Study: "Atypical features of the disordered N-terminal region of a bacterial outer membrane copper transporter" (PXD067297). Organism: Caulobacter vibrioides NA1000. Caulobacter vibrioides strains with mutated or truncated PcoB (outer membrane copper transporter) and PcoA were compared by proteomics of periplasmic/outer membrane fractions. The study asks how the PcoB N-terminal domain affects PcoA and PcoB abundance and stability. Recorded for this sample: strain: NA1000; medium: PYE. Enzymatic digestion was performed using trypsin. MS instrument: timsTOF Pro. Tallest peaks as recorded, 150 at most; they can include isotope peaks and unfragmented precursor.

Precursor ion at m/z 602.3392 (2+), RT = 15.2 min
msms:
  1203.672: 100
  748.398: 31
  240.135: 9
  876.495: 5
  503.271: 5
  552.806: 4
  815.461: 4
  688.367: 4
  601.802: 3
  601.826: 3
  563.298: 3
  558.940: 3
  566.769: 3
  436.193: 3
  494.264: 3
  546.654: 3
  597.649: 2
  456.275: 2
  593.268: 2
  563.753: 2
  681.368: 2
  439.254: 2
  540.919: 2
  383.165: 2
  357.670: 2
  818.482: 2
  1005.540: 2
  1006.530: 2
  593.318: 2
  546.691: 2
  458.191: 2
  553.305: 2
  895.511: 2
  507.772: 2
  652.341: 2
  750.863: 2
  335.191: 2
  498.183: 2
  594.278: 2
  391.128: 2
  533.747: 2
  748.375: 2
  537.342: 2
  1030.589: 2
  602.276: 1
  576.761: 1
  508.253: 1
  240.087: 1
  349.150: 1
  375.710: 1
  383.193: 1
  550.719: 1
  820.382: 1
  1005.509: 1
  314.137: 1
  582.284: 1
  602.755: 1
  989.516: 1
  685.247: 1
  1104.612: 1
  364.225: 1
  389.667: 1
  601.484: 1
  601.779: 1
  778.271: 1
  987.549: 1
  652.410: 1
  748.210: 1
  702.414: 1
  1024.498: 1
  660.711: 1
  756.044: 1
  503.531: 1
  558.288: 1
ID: VVEKPVYVDR
Match confidence: very high, 99%
Also possible: none in contention
Modified residues: none | Chemical formula: C55H90N14O16 | Calculated mass: 1202.6659 Da | Explained intensity: 61% | Bond coverage: 6 of 9
Ion assignments: 439.254: b4-NH3, 456.275: b4, 494.264: y8-H2O^2, 503.271: y8^2, 552.806: y9^2, 553.305: y9^2+i, 652.410: b6, 748.398: y6, 815.461: b7, 876.495: y7, 1005.540: y8, 1104.612: y9, 1203.672: parent